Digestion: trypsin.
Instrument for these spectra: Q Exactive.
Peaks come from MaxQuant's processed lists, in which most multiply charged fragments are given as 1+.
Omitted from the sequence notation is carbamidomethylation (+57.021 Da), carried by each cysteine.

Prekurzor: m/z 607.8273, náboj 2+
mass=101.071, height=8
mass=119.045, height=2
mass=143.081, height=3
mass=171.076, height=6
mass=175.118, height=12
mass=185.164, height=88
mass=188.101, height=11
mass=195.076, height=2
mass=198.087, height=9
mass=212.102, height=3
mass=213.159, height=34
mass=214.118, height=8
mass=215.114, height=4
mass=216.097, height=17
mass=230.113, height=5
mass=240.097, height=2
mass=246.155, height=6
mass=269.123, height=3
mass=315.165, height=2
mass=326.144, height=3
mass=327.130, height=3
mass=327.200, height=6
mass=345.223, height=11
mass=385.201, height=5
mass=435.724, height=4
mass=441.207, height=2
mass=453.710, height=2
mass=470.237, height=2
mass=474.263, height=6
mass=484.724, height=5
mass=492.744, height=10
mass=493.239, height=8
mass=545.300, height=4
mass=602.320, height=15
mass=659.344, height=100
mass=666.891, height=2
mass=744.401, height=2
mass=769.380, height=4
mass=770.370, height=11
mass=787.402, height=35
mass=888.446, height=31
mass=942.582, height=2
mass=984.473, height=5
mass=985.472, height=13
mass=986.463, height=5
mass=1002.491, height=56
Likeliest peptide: IVNTQGGAEVAR
Conf.: 0.99
Calculated monoisotopic mass: 1213.6415 Da
Precursor mass error: -1.2 ppm
Share of listed intensity explained: 91%
Cleavages seen: 10 of 11
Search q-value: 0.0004
Order not fixed by the main ion series: I1-V2
Peak annotations: Q immonium (101.071), y1 (175.118), a2 (185.164), int NT-CO (188.101), int NT-H2O (198.087), int TQ-H2O (212.102), b2 (213.159), int VN (214.118), int NT (216.097), int TQ (230.113), y2 (246.155), int VNT (315.165), b3 (327.200), y3 (345.223), y8-H2O^2 (385.201), y9-H2O^2 (435.724), y4 (474.263), y10-H2O^2 (492.744), y10-NH3^2 (493.239), y5 (545.300), y6 (602.320), y7 (659.344), y8-H2O (769.380), y8-NH3 (770.370), y8 (787.402), y9 (888.446), y10-H2O (984.473), y10-NH3 (985.472), y10 (1002.491)